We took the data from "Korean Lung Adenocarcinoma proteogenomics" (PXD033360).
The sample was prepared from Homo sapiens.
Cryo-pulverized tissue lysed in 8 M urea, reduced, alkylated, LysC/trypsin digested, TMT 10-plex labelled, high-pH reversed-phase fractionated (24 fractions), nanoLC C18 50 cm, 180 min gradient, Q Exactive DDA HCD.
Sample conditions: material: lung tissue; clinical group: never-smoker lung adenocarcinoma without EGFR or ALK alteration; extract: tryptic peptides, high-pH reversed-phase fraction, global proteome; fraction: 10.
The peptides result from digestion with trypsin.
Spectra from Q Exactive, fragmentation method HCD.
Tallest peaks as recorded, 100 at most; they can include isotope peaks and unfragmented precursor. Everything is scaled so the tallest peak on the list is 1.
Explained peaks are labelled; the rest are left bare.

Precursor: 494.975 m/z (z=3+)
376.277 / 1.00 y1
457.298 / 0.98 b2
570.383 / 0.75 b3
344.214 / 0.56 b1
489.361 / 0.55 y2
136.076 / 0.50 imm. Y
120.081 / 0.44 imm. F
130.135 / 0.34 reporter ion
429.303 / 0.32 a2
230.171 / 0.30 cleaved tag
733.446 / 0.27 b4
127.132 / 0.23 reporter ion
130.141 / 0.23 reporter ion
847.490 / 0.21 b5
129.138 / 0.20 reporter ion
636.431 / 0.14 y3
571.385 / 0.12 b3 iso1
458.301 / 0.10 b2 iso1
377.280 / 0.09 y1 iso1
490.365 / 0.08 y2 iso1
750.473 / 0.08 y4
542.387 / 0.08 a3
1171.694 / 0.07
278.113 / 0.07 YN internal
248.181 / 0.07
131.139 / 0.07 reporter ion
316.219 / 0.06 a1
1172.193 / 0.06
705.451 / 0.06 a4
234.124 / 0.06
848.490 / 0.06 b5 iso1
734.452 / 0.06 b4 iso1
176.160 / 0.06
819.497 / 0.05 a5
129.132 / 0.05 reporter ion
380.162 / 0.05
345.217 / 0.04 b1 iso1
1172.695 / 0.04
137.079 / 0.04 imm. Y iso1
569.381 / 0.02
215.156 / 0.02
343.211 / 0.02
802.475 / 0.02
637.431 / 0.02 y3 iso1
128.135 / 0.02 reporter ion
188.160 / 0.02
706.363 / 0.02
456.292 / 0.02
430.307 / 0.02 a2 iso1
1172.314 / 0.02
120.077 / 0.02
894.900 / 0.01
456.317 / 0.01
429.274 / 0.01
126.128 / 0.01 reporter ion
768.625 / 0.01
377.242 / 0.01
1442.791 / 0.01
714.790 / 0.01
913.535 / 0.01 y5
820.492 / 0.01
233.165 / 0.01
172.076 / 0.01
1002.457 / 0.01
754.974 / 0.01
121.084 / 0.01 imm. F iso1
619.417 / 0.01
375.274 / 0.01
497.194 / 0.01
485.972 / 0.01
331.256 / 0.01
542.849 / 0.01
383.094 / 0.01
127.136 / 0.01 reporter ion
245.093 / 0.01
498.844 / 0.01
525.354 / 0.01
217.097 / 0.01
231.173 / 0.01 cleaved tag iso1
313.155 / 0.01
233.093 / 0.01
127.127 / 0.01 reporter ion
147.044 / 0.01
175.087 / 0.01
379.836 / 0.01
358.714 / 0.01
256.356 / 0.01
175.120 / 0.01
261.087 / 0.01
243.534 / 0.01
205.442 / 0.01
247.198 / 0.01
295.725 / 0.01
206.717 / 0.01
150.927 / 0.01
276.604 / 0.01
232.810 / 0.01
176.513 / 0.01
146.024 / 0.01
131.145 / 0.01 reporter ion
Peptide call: [+229.1629]-NILYNFLK[+229.1629]
Conf.: 99%
Alternatives: none close
Modified residues: a TMT 6/10/11-plex tag on the N-terminus and a TMT 6/10/11-plex tag on K8
Elemental formula: C66[13C]8H117N13[15N]2O16
Calculated monoisotopic mass: 1481.9012 Da
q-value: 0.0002
Source protein: Beta-1,3-galactosyl-O-glycosyl-glycoprotein beta-1,6-N-acetylglucosaminyltransferase 3 (GCNT3, O95395)
Location: 54-61